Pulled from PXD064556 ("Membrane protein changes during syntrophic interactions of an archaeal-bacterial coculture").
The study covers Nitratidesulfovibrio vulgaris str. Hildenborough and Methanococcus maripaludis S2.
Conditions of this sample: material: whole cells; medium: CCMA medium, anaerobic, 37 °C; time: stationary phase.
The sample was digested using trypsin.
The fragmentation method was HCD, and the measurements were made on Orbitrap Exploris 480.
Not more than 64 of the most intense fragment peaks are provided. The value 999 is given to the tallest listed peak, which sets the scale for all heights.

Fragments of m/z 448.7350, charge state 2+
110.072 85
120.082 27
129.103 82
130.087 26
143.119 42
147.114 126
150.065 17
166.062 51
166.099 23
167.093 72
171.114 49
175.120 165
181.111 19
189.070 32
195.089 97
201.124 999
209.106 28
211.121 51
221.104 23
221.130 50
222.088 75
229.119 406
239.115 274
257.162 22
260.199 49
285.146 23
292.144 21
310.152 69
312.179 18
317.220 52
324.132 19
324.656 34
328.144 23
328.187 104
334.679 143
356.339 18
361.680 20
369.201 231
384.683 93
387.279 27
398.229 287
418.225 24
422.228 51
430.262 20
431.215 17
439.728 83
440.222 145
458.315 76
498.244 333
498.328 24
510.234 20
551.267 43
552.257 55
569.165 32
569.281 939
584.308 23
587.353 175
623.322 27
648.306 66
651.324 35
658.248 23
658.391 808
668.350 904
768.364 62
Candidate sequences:
- DIVAEGHR (confidence 99%)
PTMs: none; Molecular formula: C37H61N13O13; Monoisotopic mass: 895.4512 Da; Precursor mass error: +4.8 ppm; Matched intensity: 62%; Cleavages seen: 6 of 7; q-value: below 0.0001; Source protein: UspA domain-containing protein (DVU_0742, Q72E37); Residues: 96-103; Measured neutral mass: 895.455 Da
Marked peaks:
* 110.072 = Imm-H
* 143.119 = int. VA-CO
* 167.093 = int. GH-CO
* 171.114 = int. VA
* 175.120 = y1
* 195.089 = int. GH
* 201.124 = a2
* 229.119 = b2
* 285.146 = y5²⁺
* 312.179 = y2
* 324.132 = int. EGH
* 328.187 = b3
* 334.679 = y6²⁺
* 361.680 = b7²⁺
* 369.201 = y3
* 439.728 = parent-H2O²⁺
* 440.222 = parent-NH3²⁺
* 498.244 = y4
* 551.267 = y5-H2O
* 552.257 = y5-NH3
* 569.281 = y5
* 651.324 = y6-NH3
* 668.350 = y6